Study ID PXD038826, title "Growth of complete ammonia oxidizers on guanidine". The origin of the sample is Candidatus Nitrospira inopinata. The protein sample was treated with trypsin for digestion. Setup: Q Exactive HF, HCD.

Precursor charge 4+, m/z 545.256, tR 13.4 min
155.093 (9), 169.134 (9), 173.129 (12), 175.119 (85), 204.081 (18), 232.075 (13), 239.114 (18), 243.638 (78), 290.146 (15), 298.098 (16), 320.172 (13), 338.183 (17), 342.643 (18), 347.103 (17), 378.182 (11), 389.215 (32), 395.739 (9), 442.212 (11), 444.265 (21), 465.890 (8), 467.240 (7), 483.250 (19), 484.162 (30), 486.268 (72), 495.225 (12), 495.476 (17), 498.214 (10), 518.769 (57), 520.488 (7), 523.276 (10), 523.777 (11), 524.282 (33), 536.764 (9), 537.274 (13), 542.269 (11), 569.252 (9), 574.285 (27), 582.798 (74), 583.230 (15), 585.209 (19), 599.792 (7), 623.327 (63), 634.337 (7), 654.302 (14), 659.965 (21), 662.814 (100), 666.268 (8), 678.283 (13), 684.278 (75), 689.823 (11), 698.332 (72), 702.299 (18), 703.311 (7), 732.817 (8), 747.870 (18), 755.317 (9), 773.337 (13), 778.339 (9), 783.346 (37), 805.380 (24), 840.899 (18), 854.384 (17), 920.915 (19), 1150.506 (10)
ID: VTHC(cam)ADVAC(cam)QAARDHPVDR
Probability: 99%
PTMs: carbamidomethylation on C4 and carbamidomethylation on C9
Matched intensity: 81%
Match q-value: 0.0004
Protein: Uncharacterized protein (NITINOP_1004, A0A0S4KUG9)
Neutral mass: 2176.995 Da
Residues whose order the peaks leave open: A12-D14
Fragment assignments:
155.093 9 ?
169.134 9 ?
173.129 12 a2
175.119 85 y1
204.081 18 int. C(cam)A-CO
232.075 13 int. C(cam)A
239.114 18 int. TH
243.638 78 y4++
290.146 15 y2
298.098 16 int. HC(cam)
320.172 13 b3-H2O
338.183 17 b3
342.643 18 b6++
347.103 17 int. C(cam)AD
378.182 11 ?
389.215 32 y3
395.739 9 ?
442.212 11 y11+++
444.265 21 ?
465.890 8 y12+++
467.240 7 ?
483.250 19 y8++
484.162 30 int. HC(cam)AD
486.268 72 y4
495.225 12 y17++++
495.476 17 y17++++ M+1
498.214 10 b4
518.769 57 y9++
520.488 7 y18++++
523.276 10 ?
523.777 11 ?
524.282 33 ?
536.764 9 ?
537.274 13 ?
542.269 11 ?
569.252 9 b5
574.285 27 y10-NH3++
582.798 74 y10++
583.230 15 ?
585.209 19 ?
599.792 7 ?
623.327 63 y5
634.337 7 ?
654.302 14 y11-NH3++
659.965 21 y17+++
662.814 100 y11++
666.268 8 b6-H2O
678.283 13 ?
684.278 75 b6
689.823 11 y12-NH3++
698.332 72 y12++
702.299 18 ?
703.311 7 ?
732.817 8 ?
747.870 18 y13++
755.317 9 ?
773.337 13 ?
778.339 9 b14++
783.346 37 b7
805.380 24 y14++
840.899 18 y15++
854.384 17 b8
920.915 19 y16++
1150.506 10 ?